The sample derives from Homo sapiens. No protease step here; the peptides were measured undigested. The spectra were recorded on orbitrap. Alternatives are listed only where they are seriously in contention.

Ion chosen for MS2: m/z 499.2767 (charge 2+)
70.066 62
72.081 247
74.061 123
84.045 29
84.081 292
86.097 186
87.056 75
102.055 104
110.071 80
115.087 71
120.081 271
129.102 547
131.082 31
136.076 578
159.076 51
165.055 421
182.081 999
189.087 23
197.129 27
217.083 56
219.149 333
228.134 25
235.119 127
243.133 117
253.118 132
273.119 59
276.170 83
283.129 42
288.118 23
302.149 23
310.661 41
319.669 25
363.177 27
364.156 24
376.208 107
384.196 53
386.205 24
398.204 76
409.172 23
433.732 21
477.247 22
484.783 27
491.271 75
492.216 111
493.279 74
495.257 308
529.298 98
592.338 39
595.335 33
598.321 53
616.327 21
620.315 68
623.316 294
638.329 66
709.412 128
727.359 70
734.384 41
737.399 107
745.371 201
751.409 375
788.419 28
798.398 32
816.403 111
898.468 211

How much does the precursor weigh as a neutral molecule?
The expression (m/z − 1.00728) × 2 evaluates to 996.539 Da.

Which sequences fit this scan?
VFKGAPHEI
Confidence: high

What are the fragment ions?
70.066 immonium P; 72.081 immonium V; 84.045 immonium E-H2O; 84.081 immonium K-NH3; 86.097 immonium L/I; 102.055 immonium E; 110.071 immonium H; 120.081 immonium F; 219.149 a2; 243.133 y2-H2O; 363.177 int GAPH; 376.208 y7²⁺; 398.204 y3; 433.732 b8²⁺; 477.247 y4-H2O; 495.257 y4; 623.316 y6; 734.384 y7-NH3; 751.409 y7; 898.468 y8

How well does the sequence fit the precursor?
The deviation from the calculated m/z of 499.2769 is -0.4 ppm.

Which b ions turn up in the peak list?
b8.

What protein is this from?
SEC14-like protein 1 (SEC14L1, Q92503), residues 530 to 538.